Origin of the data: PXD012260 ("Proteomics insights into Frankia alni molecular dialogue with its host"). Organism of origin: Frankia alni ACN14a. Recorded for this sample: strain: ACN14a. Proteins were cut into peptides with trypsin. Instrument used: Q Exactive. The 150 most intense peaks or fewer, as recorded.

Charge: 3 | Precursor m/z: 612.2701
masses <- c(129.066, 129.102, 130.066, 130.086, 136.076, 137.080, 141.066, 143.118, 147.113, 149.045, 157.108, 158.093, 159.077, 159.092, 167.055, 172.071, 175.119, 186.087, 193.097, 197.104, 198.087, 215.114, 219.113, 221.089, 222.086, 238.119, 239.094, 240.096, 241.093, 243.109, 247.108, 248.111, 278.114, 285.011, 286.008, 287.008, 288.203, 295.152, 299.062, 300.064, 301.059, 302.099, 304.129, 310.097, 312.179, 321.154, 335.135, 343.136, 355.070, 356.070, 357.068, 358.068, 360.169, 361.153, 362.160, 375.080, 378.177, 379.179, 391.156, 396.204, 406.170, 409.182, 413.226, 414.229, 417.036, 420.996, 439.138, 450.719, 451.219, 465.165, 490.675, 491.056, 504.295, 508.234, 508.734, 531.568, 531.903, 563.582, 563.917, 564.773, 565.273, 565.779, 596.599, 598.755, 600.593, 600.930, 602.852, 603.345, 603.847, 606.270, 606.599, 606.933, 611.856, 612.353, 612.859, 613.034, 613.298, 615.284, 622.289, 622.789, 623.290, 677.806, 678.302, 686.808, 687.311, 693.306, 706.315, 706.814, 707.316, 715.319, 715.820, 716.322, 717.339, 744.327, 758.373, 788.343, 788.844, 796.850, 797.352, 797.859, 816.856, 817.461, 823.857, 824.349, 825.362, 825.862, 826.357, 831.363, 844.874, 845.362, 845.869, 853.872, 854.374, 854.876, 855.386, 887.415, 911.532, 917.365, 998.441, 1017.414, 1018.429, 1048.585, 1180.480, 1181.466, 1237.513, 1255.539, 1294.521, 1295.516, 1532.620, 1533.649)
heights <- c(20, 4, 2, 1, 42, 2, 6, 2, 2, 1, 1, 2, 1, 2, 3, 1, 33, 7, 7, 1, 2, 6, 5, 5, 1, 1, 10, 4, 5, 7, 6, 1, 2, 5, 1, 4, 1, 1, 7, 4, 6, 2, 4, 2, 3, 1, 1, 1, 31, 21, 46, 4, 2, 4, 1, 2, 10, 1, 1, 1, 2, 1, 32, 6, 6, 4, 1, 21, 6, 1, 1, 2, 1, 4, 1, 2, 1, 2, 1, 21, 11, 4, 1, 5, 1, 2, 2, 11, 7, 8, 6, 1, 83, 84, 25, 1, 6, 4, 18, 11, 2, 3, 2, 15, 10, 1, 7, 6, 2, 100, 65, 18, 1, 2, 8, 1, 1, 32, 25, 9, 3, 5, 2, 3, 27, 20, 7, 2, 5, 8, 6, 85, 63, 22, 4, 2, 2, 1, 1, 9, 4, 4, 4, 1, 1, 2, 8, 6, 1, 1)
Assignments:
* 129.066 = b2
* 136.076 = imm. Y
* 137.080 = imm. Y isotope
* 157.108 = y1-H2O
* 158.093 = a3
* 175.119 = y1
* 186.087 = b3
* 215.114 = a4
* 243.109 = b4
* 278.114 = internal GGY
* 295.152 = y2-NH3
* 302.099 = internal GED
* 312.179 = y2
* 335.135 = internal GGYG
* 378.177 = a5
* 379.179 = a5 isotope
* 396.204 = y3-NH3
* 406.170 = b5
* 413.226 = y3
* 414.229 = y3 isotope
* 450.719 = y7^2
* 451.219 = y7^2 isotope
* 465.165 = internal YGED
* 508.234 = y8^2
* 508.734 = y8^2 isotope
* 564.773 = y9^2
* 565.273 = y9^2 isotope
* 565.779 = y9^2 2nd isotope
* 606.270 = prec-H2O^3
* 606.599 = prec-H2O^3 isotope
* 606.933 = prec-H2O^3 2nd isotope
* 615.284 = y5
* 622.289 = y10^2
* 622.789 = y10^2 isotope
* 623.290 = y10^2 2nd isotope
* 677.806 = y11-H2O^2
* 678.302 = y11-H2O^2 isotope
* 686.808 = y11^2
* 687.311 = y11^2 isotope
* 706.315 = y12-H2O^2
* 706.814 = y12-H2O^2 isotope
* 707.316 = y12-H2O^2 2nd isotope
* 715.319 = y12^2
* 715.820 = y12^2 isotope
* 716.322 = y12^2 2nd isotope
* 744.327 = y6
* 788.343 = y13-NH3^2
* 788.844 = y13-NH3^2 isotope
* 796.850 = y13^2
* 797.352 = y13^2 isotope
* 797.859 = y13^2 2nd isotope
* 816.856 = y14-NH3^2
* 825.362 = y14^2
* 825.862 = y14^2 isotope
* 826.357 = y14^2 2nd isotope
* 844.874 = y15-H2O^2
* 845.362 = y15-NH3^2
* 845.869 = y15-NH3^2 isotope
* 853.872 = y15^2
* 854.374 = y15^2 isotope
* 854.876 = y15^2 2nd isotope
* 917.365 = b10-H2O
Best match: GAGGYGEDLDRESDTHR
Confidence: 99%
PTMs: none; Chemical formula: C73H111N25O31; Theoretical neutral mass: 1833.7878 Da; Share of listed intensity explained: 61%; Backbone bonds with an ion: 14 of 16; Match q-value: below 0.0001; Source protein: FHA domain-containing protein (FRAAL6520, Q0RBP1); Protein's organism: Frankia alni